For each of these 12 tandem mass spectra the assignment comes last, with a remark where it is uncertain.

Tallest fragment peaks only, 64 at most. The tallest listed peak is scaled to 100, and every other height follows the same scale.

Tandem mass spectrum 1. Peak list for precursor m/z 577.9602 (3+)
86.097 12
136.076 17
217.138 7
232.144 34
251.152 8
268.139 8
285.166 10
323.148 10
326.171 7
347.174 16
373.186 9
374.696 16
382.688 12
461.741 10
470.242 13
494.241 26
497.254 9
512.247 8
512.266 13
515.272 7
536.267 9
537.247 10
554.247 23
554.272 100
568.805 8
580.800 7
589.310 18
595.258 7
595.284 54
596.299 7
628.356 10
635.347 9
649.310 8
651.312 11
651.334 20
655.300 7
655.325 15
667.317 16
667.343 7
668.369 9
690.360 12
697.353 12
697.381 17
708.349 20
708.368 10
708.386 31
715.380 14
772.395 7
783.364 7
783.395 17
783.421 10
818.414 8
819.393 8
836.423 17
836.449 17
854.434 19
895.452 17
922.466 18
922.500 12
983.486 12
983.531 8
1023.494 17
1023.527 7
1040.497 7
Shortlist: no peptide assigned

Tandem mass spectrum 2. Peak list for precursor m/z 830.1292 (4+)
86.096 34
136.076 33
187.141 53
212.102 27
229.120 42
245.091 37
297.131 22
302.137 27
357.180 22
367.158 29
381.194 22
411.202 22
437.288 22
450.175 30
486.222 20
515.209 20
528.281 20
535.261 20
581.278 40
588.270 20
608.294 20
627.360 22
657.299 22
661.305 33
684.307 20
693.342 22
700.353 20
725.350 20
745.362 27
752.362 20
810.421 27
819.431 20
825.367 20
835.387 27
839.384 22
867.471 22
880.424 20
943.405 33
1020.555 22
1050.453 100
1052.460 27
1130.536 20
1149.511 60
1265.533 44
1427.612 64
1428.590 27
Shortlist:
- TTEATLQTIQDMVTIEDYDVSEC[Carbamidomethyl]FQHSR: weak
Marked peaks: immonium L/I at 86.096; immonium Y at 136.076; TEA internal at 302.137; y3-H2O+ at 381.194; b5-H2O+ at 486.222; y5-NH3+ at 657.299; b7+ at 745.362; y15++ at 943.405; y8+ at 1050.453; y9+ at 1149.511; y11+ at 1427.612

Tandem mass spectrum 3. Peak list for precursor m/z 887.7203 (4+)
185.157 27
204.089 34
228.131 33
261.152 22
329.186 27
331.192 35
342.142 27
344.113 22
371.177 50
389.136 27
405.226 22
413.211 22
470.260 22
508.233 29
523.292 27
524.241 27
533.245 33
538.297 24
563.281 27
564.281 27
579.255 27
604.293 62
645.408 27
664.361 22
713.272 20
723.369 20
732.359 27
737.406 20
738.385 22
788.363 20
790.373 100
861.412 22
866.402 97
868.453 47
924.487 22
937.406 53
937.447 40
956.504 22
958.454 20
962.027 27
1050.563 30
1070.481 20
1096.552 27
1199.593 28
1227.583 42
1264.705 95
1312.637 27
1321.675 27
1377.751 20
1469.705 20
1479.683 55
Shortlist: no confident match

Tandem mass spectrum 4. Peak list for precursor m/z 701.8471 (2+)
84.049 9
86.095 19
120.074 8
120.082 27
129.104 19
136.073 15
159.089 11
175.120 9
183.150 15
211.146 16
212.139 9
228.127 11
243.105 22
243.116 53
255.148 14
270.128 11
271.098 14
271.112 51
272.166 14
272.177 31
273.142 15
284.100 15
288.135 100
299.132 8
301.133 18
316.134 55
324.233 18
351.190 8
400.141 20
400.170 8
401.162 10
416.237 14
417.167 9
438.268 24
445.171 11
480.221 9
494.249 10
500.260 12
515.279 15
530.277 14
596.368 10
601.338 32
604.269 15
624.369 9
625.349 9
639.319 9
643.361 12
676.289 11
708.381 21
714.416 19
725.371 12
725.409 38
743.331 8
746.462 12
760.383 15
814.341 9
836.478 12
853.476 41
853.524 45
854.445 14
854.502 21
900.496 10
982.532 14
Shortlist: unassigned

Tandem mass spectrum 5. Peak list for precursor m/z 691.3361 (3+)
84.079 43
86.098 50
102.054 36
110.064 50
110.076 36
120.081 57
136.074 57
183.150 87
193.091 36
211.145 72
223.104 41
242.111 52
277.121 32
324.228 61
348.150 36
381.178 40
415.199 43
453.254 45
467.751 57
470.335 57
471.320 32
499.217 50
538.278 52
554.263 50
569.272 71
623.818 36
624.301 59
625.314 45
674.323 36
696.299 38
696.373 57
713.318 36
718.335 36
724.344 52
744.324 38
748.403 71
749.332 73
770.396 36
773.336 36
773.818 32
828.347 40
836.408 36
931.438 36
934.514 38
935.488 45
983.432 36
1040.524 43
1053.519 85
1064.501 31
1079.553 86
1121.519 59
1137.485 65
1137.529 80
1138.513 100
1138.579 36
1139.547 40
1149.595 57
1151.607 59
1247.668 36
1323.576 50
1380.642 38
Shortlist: unknown

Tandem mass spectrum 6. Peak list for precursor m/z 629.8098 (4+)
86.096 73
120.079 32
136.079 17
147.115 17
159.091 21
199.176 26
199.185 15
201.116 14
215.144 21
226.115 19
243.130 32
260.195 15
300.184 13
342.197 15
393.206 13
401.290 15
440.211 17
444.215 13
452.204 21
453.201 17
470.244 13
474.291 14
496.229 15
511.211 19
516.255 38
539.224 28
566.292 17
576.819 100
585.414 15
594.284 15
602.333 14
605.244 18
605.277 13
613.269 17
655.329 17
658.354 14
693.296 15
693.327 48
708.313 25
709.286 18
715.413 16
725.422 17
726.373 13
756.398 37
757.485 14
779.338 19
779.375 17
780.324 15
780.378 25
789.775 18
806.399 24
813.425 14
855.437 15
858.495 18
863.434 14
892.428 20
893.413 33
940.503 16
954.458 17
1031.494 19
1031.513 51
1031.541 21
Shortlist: unknown

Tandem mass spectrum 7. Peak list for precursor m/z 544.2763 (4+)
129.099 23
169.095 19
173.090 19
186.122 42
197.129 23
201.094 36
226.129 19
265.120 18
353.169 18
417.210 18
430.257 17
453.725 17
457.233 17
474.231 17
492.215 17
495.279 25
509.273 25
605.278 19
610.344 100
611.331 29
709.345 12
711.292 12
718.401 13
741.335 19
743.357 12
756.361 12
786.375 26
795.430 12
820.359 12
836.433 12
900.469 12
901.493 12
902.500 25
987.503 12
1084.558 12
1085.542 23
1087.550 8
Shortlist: not identified

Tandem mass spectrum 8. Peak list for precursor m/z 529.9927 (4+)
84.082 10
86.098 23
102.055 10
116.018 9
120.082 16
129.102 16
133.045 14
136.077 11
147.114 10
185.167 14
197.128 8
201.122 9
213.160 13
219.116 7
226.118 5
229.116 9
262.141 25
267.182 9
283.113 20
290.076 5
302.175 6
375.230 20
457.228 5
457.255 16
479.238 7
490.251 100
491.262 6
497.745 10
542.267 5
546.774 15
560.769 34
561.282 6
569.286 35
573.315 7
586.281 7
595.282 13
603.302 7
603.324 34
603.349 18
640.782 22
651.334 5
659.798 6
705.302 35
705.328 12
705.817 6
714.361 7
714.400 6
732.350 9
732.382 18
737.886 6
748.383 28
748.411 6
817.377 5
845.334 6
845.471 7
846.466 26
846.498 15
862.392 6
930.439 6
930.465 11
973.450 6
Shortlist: no peptide assigned

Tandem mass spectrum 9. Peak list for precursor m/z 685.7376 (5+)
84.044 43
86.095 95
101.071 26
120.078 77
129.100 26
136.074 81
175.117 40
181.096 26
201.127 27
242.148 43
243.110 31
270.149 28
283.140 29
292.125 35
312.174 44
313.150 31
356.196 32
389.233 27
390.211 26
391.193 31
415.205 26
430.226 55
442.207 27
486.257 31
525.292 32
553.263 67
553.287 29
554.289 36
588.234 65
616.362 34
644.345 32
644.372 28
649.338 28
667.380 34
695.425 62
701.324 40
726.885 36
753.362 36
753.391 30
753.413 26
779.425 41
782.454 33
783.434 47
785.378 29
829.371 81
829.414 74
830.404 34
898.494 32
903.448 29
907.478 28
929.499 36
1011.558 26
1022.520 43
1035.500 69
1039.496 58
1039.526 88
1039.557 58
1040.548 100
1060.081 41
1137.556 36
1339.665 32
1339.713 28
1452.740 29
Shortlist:
- NAGIQINLQSEC[Carbamidomethyl]SSEEVTEIISQFTEKIEK: weak
Marked peaks: immonium E-H2O at 84.044; immonium L/I at 86.095; immonium Q at 101.071; immonium F at 120.078; b3+ at 243.110; b4+ at 356.196; y3+ at 389.233; y13++ at 783.434; a10+ at 1011.558; b10-NH3+ at 1022.520; b10+ at 1039.557

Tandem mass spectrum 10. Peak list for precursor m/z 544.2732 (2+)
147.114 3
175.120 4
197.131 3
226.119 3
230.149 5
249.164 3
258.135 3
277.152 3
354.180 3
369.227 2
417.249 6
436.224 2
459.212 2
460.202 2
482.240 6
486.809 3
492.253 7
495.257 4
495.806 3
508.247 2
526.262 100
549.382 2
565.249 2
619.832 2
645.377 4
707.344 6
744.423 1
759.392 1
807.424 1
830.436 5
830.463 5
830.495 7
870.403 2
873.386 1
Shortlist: no confident match

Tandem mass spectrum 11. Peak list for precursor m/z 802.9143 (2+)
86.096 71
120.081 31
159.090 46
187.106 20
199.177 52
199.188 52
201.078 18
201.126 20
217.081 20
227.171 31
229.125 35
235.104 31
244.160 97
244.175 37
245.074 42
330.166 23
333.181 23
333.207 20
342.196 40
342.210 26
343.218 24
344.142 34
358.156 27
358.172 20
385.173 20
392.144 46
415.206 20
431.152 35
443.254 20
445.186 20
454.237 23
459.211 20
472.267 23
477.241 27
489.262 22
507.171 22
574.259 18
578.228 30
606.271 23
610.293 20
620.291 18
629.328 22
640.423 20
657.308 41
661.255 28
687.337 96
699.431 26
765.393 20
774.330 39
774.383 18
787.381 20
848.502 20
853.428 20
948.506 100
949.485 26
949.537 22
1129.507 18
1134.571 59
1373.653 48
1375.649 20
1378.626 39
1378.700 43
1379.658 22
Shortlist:
- LLDEWFTLDEVPK: moderate
Marked peaks: immonium L/I at 86.096; immonium W at 159.090; a2+ at 199.177; b2+ at 227.171; y2+ at 244.160; b3+ at 342.196; LDE internal at 358.156; DEW internal at 431.152; y4+ at 472.267; b5+ at 657.308; y9+ at 1134.571; y11+ at 1378.626

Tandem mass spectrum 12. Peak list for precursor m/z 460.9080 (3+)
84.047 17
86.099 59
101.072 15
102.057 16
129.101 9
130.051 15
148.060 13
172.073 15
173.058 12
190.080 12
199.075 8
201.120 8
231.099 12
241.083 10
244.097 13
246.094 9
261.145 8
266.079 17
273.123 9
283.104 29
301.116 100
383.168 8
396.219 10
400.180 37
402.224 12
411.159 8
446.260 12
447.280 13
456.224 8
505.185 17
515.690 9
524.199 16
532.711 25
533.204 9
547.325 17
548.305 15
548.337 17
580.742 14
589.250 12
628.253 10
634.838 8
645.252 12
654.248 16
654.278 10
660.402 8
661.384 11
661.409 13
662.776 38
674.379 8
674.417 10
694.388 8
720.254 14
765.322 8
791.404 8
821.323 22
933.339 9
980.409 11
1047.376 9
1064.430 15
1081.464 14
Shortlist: not identified

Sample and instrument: Sample source (organism): Homo sapiens. Deep one-shot shotgun proteome profiling of an adult human dermal fibroblast cell line using a two-meter monolithic silica C18 capillary column without prefractionation. Triplicate measurements were merged to build a customised protein database for a project on iPS cells. Tryptic digest of 4 µg cell lysate injected directly on a 2 m, 100 µm i.d. monolithic silica C18 capillary column; 8 h gradient at 500 nL/min; TripleTOF 5600; UniProt search, 1% FDR. The protease here was trypsin. Acquired on TripleTOF 5600.